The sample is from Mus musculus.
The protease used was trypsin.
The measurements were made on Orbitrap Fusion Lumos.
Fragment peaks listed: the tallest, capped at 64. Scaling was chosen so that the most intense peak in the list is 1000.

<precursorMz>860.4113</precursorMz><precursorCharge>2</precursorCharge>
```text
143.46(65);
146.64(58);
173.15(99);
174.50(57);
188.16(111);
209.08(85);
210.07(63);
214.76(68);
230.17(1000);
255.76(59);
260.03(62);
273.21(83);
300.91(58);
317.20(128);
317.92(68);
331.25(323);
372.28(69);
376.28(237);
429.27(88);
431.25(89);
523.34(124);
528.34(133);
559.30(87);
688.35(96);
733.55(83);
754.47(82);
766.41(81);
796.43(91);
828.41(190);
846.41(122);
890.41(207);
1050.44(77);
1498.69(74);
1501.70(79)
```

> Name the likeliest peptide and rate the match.
[TMT6plex]-SNQESDC[Carbamidomethyl]M[Oxidation]FK[TMT6plex] (0.99)

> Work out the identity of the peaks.
230.17	cleaved tag
376.28	y1
890.41	b6
828.41	p-CH4SO^2
317.20	b1
523.34	y2
688.35	b4
431.25	b2
559.30	b3
766.41	y4-CH4SO
1050.44	b7

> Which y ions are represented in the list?
y1 and y2.

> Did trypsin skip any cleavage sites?
No missed cleavages.

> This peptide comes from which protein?
Glycerol-3-phosphate phosphatase (Pgp, Q8CHP8), residues 291 to 300.